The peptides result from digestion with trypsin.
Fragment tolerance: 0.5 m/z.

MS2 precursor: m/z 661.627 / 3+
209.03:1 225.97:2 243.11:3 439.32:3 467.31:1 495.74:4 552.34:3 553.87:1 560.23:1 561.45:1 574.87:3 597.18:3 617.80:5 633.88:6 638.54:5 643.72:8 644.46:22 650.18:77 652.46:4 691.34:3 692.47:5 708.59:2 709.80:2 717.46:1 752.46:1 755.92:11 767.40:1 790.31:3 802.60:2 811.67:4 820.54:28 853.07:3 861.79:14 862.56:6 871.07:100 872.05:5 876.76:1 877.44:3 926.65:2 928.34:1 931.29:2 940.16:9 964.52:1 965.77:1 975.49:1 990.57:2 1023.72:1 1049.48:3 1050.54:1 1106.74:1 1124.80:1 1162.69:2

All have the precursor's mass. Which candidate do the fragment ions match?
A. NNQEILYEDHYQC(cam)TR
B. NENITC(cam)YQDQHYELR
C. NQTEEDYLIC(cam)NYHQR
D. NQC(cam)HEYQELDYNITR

Answer: C
b and y ions matched to peaks: 2 for A, 3 for B, 13 for C and 3 for D.

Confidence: confident, 99%
Fragment ions: y13++ at 871.07; y12++ at 820.54; y13-H2O++ at 861.79; y11++ at 755.92; y7++ at 495.74; y6++ at 439.32; b2 at 243.11; y8++ at 552.34; y6 at 877.44